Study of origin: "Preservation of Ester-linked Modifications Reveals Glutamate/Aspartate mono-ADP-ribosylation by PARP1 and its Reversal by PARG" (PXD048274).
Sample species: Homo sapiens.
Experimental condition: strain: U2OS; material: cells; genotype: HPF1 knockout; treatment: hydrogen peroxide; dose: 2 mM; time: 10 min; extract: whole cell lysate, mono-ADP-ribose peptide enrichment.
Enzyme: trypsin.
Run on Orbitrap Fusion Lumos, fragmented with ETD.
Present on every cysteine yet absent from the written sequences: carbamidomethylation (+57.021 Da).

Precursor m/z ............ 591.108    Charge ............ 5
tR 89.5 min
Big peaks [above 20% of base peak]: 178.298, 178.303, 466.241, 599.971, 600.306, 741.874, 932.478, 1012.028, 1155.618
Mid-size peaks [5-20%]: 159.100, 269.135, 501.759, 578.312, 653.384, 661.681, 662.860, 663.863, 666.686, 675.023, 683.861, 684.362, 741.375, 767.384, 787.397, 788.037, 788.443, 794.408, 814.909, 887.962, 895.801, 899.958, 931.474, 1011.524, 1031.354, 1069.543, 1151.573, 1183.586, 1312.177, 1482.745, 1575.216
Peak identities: {"600.306": "z16(3+) iso1", "1155.618": "c10", "466.241": "z8(2+)", "741.874": "c13(2+) iso1", "932.478": "z8+1", "1012.028": "c18(2+) iso1", "599.971": "z16(3+)", "741.375": "c13(2+)", "684.362": "c12(2+) iso1", "269.135": "c2", "683.861": "c12(2+)", "159.100": "z1", "1011.524": "c18(2+)", "653.384": "z6", "931.474": "z8", "767.384": "c20(3+)", "814.909": "c14(2+)", "578.312": "c10(2+)", "501.759": "z9(2+)", "662.860": "z12(2+)"}
Sequences that fit:
1) HNLITEM(ox)VALNPDFKPPADYKPPATR: 90%
Modifications: oxidation on M7
Molecular formula: C133H207N35O39S
Explained intensity: 53%
Bond coverage: 9 of 25
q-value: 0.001
Source protein: Splicing factor 1 (SF1, Q15637)
Position in protein: 110-135
Precursor neutral mass: 2950.504 Da